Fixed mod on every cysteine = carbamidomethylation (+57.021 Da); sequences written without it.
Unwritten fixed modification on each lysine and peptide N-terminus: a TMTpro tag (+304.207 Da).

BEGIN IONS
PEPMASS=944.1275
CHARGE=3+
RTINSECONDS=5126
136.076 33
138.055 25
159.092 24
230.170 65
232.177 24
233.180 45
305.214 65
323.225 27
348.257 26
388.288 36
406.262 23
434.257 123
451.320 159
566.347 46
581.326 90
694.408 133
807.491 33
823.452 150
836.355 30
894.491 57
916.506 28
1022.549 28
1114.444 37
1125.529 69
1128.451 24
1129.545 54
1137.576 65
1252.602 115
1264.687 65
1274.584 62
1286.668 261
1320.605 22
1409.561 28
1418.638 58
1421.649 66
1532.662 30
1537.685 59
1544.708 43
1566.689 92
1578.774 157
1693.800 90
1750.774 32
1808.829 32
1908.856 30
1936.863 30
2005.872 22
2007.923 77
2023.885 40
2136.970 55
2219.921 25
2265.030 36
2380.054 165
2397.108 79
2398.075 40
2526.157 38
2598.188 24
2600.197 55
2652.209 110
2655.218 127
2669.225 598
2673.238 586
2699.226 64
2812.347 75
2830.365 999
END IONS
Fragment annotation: [(451.32, "y1 +K"), (566.35, "y2 +D"), (807.49, "y4 +LQ"), (1264.69, "y8"), (1578.77, "y10 +YE[Cation:Na]"), (1693.80, "y11 +D"), (1808.83, "y12 +D"), (2007.92, "y14 +AQ"), (1125.53, "y16 2+ +LE"), (2397.11, "y17 +F"), (434.26, "b1 +E"), (581.33, "b2 +F"), (694.41, "b3 +L"), (823.45, "b4 +E"), (894.49, "b5 +A"), (1022.55, "b6 +Q"), (1137.58, "b7 +D"), (1252.60, "b8 +D"), (1566.69, "b10 +YE[Cation:Na]"), (1750.77, "b12 +PS"), (1936.86, "b13 +W"), (2023.89, "b14 +S"), (2136.97, "b15 +L"), (2265.03, "b16 +Q"), (2380.05, "b17 +D"), (2005.87, "b14-H2O"), (406.26, "a1"), (1908.86, "a13"), (2830.37, "prec"), (136.08, "imm(Y)"), (159.09, "imm(W)"), (305.21, "cleaved tag")]
Shortlist:
* EFLEAQDDYEPSWSLQDK + a sodium ion in place of a proton (+21.982 Da) (site open) 90%
Protein match: ADP-ribosylation factor GTPase-activating protein 1 (Arfgap1, Q62848) | Position in protein: 85-102 | Protein's organism: Rattus norvegicus | Measured neutral mass: 2829.361 Da

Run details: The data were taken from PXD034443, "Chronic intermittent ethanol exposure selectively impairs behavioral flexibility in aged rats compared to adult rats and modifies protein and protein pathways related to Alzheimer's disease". The material is from Rattus norvegicus. The sample: material: hippocampus; time: aged (70 weeks old at start); tmt mix: ethanol gavage and water gavage rats; fraction: 16. Digest: trypsin. Note that the instrument was Q Exactive HF.